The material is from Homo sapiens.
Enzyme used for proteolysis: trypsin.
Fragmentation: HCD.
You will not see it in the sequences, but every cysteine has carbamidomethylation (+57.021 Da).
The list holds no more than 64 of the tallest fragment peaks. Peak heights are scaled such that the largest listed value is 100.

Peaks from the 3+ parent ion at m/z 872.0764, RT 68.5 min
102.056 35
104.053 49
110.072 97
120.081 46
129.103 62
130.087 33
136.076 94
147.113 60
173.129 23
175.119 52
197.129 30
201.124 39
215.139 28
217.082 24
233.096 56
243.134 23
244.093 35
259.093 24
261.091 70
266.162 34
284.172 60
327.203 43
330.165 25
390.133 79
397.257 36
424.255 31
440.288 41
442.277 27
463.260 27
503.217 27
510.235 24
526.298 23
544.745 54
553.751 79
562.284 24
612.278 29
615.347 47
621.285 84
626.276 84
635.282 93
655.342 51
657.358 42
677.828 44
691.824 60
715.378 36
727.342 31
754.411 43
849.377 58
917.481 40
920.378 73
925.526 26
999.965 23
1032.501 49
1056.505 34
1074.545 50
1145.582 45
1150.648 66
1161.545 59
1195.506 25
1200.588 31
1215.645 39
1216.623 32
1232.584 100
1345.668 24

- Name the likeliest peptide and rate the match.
  MEEILHEHSYIAEDYVEELHK (prob. 99%)

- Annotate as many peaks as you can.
  immonium E 102.056
immonium M 104.053
immonium H 110.072
y1-18 129.103
y1-17 130.087
immonium Y 136.076
y1 147.113
internal-EI-28 215.139
a2 233.096
internal-EI 243.134
internal-EE 259.093
b2 261.091
y2-18 266.162
y2 284.172
b3 390.133
y3 397.257
b4 503.217
b8^2 510.235
y4 526.298
b9-18^2 544.745
b9^2 553.751
b10-18^2 626.276
b10^2 635.282
y5 655.342
b11^2 691.824
b12^2 727.342
y6 754.411
b14^2 849.377
y7 917.481
y16^2 999.965
y8 1032.501
y17^2 1056.505
y9 1161.545
y10 1232.584
y11 1345.668

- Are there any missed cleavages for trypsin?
  None present.

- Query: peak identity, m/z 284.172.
  m/z 284.172, ion y2, the last 2 residues (HK), charge 1+.

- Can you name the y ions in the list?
  y1, y2, y3, y4, y5, y6, y7, y8, y9, y10, y11, y16 and y17.